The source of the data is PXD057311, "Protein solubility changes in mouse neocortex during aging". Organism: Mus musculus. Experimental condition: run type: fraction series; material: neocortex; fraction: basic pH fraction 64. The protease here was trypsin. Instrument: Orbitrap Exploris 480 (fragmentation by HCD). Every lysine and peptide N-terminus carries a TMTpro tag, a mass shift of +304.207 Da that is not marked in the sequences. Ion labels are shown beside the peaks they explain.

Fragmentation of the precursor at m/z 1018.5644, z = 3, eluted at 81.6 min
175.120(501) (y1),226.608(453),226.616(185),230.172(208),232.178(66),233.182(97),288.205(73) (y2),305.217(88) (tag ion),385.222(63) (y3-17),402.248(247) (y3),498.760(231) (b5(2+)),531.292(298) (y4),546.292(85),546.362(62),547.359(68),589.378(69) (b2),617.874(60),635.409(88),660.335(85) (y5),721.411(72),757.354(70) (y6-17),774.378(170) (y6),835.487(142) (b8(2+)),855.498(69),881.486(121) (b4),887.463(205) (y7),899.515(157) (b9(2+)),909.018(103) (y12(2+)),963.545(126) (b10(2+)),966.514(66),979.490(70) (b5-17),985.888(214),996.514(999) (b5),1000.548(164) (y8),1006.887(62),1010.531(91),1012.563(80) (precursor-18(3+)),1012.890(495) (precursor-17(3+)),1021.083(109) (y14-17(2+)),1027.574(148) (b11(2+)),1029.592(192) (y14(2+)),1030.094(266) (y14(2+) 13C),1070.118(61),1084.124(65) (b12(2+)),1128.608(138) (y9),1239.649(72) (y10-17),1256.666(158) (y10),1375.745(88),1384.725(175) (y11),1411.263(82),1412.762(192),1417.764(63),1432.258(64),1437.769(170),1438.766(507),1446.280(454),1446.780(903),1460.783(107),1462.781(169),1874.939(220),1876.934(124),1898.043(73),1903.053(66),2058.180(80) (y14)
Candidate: QRYEDQLKQQQLLNEENLR
Confidence: 99%
Modifications: only the fixed ones
Elemental formula: C119[13C]14H219N35[15N]4O42
Precursor mass error: +5.3 ppm
Share of listed intensity explained: 53%
Observed mass: 3052.671 Da
Order not shown by the fragments: Q1-R2, Y3-E4, Q6-L7